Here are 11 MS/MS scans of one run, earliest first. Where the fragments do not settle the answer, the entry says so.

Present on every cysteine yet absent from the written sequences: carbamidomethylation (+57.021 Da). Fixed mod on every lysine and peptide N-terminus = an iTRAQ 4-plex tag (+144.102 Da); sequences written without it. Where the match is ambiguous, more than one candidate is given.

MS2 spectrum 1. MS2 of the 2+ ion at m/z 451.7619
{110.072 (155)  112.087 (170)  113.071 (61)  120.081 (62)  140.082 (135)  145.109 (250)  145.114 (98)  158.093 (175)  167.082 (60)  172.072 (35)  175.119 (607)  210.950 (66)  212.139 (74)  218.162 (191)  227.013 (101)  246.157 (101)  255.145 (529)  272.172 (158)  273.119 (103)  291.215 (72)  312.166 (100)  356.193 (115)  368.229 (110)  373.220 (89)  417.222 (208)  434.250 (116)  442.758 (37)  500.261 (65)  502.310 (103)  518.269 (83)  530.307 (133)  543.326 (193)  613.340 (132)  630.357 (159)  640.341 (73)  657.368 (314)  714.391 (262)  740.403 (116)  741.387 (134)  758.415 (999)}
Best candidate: TNGITPR
Conf.: 95%
Lower-ranked matches: none in contention
Peak labels: {"175.119": "y1", "255.145": "y2-NH3", "657.368": "y6", "145.109": "whole tag", "417.222": "b3", "543.326": "y5", "218.162": "a1", "158.093": "y1-NH3", "112.087": "R-NH3 immonium", "272.172": "y2", "530.307": "b4", "613.340": "b5-H2O", "356.193": "y3-NH3", "502.310": "a4", "246.157": "b1", "373.220": "y3", "640.341": "y6-NH3", "442.758": "precursor-H2O²⁺", "172.072": "int(NG)"}

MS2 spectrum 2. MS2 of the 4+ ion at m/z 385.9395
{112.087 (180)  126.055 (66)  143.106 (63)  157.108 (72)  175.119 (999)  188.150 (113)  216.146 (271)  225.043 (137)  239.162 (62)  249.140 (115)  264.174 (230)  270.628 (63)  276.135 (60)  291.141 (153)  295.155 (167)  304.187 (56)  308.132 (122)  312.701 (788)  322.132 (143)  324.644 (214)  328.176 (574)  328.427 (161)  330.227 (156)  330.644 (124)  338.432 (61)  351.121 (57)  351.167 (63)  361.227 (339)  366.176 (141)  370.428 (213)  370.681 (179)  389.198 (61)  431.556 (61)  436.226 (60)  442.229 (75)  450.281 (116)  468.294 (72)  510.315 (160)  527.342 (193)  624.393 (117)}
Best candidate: not identified

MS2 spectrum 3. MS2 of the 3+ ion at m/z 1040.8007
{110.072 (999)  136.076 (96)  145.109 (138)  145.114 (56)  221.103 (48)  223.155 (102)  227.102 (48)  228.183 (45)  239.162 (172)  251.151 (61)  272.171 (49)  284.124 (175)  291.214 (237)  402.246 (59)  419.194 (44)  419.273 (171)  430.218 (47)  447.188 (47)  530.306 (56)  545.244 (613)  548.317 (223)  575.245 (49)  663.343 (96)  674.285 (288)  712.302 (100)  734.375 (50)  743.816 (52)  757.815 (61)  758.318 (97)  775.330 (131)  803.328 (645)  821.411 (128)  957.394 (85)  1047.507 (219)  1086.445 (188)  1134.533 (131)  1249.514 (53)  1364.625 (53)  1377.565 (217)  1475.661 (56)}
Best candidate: no reliable match

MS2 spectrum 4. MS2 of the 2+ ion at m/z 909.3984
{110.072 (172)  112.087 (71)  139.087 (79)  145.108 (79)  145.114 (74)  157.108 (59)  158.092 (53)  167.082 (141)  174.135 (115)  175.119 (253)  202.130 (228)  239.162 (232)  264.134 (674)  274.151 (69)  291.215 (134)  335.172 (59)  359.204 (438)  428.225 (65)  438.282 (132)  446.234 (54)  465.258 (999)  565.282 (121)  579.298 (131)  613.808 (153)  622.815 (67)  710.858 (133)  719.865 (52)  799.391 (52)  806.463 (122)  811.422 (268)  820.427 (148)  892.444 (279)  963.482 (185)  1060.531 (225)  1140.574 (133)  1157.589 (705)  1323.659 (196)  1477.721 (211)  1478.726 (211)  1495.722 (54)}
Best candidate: no confident match

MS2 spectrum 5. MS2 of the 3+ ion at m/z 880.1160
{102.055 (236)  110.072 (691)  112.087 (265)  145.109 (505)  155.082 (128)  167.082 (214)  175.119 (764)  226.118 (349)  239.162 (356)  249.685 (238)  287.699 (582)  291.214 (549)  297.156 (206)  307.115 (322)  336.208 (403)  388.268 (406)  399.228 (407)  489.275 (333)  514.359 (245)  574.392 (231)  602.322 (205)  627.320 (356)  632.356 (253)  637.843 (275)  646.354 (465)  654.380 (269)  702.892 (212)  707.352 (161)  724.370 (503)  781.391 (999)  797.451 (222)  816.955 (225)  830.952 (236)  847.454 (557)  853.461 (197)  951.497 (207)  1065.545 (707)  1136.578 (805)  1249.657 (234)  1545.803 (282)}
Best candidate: VRRNGS(+79.97)PTPAGALAGGAVGPPGGPGSR via the M+1 peak
Conf.: 90%
Lower-ranked matches: none in contention
Peak labels: {"781.391": "y9", "1136.578": "y14", "175.119": "y1", "1065.545": "y13", "145.109": "whole tag", "724.370": "y8", "627.320": "y7", "226.118": "int(PAG)", "1545.803": "y19", "112.087": "R-NH3 immonium", "1249.657": "y15", "951.497": "y11", "297.156": "int(PAGA)", "707.352": "y8-NH3"}

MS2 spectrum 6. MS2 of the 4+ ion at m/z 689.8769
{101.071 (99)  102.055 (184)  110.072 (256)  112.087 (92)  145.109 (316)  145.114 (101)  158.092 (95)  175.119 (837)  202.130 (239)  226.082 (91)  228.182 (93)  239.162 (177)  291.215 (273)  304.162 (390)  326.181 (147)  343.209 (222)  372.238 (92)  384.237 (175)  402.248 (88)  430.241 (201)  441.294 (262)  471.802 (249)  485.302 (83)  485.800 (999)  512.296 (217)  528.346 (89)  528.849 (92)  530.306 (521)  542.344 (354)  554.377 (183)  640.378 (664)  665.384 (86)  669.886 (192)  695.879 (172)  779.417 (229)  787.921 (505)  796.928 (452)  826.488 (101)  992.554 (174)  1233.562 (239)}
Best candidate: no confident match

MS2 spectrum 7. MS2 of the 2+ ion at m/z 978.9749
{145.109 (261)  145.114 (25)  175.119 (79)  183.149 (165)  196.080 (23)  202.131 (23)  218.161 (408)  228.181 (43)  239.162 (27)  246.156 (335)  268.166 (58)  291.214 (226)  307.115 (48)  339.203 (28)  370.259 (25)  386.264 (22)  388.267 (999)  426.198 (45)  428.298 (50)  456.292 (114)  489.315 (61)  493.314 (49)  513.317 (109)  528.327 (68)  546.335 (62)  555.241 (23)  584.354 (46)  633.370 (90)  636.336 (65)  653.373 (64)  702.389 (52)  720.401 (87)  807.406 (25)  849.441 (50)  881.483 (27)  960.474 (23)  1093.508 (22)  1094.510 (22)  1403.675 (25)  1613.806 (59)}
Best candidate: TPLGAS(+79.97)LDEQSSGTPK via the M+1 peak
Conf.: 90%
Lower-ranked matches: none in contention
Peak labels: {"388.267": "y2", "218.161": "a1", "246.156": "b1", "145.109": "whole tag", "291.214": "y1", "456.292": "b3", "513.317": "b4", "633.370": "y5", "720.401": "y6", "528.327": "y4-H2O", "653.373": "b6-H3PO4", "546.335": "y4", "489.315": "y3", "268.166": "int(PLG)", "702.389": "y6-H2O", "428.298": "a3", "584.354": "b5", "339.203": "int(PLGA)", "881.483": "b8-H3PO4", "370.259": "y2-H2O", "960.474": "y8-NH3"}

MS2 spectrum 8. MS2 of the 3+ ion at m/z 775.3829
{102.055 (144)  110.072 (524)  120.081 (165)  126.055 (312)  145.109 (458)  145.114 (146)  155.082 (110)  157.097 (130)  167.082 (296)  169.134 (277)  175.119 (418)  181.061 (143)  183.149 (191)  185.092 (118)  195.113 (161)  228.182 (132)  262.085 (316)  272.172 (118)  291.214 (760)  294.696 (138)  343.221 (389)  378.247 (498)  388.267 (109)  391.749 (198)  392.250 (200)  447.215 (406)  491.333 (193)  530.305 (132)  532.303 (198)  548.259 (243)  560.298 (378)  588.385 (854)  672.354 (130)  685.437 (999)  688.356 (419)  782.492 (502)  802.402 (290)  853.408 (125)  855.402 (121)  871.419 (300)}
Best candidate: no confident match

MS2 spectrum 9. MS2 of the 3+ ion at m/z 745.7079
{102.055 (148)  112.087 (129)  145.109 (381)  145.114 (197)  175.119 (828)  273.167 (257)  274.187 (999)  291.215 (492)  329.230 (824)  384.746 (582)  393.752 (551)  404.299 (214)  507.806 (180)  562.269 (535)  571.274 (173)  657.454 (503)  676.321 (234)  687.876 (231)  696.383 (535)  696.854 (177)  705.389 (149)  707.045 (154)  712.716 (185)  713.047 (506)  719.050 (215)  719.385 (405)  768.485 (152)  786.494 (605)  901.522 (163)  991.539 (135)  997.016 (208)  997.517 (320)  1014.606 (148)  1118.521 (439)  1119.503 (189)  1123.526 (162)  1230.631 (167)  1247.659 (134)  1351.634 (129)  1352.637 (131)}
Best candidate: none found

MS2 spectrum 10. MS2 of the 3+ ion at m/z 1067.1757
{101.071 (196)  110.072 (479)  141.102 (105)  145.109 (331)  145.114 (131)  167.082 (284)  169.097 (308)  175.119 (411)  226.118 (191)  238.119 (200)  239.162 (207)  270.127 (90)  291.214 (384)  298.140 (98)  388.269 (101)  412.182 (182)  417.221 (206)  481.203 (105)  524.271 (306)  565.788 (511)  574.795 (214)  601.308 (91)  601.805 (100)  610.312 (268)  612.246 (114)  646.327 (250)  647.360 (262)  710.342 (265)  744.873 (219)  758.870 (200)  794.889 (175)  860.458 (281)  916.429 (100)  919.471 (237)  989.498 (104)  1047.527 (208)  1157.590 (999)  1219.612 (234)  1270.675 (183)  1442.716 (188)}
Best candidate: unidentified

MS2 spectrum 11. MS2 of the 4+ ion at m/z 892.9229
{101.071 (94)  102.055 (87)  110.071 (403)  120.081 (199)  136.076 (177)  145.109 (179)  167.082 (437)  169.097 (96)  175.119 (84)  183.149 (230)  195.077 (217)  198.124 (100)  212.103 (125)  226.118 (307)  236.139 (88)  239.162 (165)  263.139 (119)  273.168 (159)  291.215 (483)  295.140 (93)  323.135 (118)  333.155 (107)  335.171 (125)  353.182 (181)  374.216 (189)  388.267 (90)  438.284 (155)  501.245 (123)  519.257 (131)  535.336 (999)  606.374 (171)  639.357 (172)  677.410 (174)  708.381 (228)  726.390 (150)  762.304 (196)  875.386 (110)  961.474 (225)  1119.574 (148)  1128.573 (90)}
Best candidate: no reliable match

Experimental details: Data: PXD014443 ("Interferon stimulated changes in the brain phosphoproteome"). The sample is from Mus musculus. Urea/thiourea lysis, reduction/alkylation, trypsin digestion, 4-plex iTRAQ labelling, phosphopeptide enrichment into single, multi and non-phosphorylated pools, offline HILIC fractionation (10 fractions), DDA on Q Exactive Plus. Sample details: material: primary astrocytes; extract: singly phosphorylated peptides; fraction: 2. Proteins were digested with trypsin.